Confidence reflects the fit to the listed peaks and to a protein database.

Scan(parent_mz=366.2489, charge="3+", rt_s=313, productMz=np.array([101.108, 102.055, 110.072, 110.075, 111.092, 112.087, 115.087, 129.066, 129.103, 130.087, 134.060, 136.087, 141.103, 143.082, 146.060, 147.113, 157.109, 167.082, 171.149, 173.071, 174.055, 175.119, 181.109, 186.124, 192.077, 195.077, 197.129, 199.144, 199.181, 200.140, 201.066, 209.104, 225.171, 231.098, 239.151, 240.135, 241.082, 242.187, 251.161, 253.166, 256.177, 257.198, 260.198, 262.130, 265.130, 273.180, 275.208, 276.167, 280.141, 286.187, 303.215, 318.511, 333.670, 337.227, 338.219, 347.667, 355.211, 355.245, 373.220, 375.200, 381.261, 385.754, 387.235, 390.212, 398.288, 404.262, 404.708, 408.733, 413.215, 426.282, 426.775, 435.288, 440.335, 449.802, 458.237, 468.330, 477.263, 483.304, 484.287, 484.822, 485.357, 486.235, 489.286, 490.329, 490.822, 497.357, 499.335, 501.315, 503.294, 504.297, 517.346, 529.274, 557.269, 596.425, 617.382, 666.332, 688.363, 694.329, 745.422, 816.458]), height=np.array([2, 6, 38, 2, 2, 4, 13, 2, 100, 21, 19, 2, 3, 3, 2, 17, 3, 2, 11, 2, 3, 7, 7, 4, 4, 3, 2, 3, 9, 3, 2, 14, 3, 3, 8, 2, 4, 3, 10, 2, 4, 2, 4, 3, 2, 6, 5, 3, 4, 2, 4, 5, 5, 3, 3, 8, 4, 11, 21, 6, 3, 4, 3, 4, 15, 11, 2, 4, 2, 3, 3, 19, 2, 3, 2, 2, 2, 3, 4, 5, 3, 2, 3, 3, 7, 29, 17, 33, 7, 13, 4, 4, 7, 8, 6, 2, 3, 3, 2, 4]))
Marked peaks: {"147.11": "y1 +K", "303.22": "y2 +R", "404.26": "y3 +T", "501.32": "y4 +P", "251.16": "y4^2+", "449.80": "y7^2+ +RLK", "499.34": "y8^2+ +V", "199.14": "b2 +VV", "355.25": "b3 +R", "468.33": "b4 +L", "596.43": "b5 +K", "129.10": "y1-18", "130.09": "y1-17", "286.19": "y2-17", "387.24": "y3-17", "483.30": "y4-18", "484.29": "y4-17", "490.33": "y8-18^2+", "490.82": "y8-17^2+", "338.22": "b3-17", "171.15": "a2", "440.34": "a4", "355.21": "internal PTR", "398.29": "internal RLK", "497.36": "internal VRLK", "101.11": "K immonium", "112.09": "R-17 immonium"}
Sequence: VVRLKPTRK
Confidence in the match: near certain
Modified residues: none | Formula: C49H93N17O11 | Theoretical neutral mass: 1095.7240 Da | Share of listed intensity explained: 47% | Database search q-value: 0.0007 | Residues the ladder does not order: none

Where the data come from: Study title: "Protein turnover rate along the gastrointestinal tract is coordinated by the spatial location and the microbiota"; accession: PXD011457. Sample source (organism): Mus musculus. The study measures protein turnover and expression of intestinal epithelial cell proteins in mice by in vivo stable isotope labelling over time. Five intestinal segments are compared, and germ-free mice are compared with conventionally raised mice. The sample: fraction: SAX fraction pH 11. The enzyme used for digestion was trypsin. Tandem mass spectra were obtained by HCD.